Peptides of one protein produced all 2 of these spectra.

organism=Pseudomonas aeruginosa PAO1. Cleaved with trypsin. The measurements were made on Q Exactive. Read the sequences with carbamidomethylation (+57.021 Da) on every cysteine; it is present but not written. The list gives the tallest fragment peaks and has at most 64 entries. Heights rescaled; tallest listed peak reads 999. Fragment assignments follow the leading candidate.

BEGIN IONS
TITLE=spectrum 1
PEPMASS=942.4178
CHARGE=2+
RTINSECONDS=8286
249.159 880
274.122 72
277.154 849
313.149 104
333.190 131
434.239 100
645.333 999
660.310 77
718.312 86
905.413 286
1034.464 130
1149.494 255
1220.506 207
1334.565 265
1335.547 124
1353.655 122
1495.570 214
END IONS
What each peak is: 333.190 y2 +WK; 434.239 y3 +T; 645.333 y5 +PN; 905.413 y7 +ME; 1034.464 y8 +E; 1149.494 y9 +D; 1220.506 y10 +A; 1334.565 y11 +N; 277.154 b2 +YL; 718.312 b6-NH3; 249.159 a2; 274.122 LC internal; 313.149 PNT internal
Proposed peptides:
- YLLCNADEMEPNTWK (confident, 99%)

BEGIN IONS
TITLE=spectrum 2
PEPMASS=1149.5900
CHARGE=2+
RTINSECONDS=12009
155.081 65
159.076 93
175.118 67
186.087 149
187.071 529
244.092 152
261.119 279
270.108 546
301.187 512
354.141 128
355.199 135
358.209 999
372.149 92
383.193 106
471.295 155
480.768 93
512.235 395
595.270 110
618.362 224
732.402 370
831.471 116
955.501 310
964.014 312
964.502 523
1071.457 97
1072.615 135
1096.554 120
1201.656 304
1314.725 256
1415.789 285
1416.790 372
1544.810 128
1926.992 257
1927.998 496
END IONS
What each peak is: 301.187 y3 +PGK; 358.209 y4 +G; 471.295 y5 +L; 618.362 y6 +F; 732.402 y7 +N; 831.471 y8 +V; 1072.615 y10 +QL; 1201.656 y11 +E; 1314.725 y12 +L; 1415.789 y13 +T; 964.014 y18++; 187.071 b2 +GE; 244.092 b3 +G; 372.149 b4 +Q; 955.501 y18-NH3++; 354.141 b4-H2O; 159.076 a2; 155.081 PG internal; 186.087 GQ internal; 270.108 PGD internal; 383.193 PGDL internal; 512.235 PGDLE internal; 1416.790 y13 isotope
Proposed peptides:
- GEGQPGDLETLEQLVNFLGPGK (probable, 90%)

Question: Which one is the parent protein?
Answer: NADH-quinone oxidoreductase subunit F (nuoF, Q9I0J7).

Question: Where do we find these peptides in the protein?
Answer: YLLCNADEMEPNTWK (94-108), GEGQPGDLETLEQLVNFLGPGK (384-405).

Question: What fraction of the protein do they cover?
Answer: Together they cover 37 out of 448 residues (8%).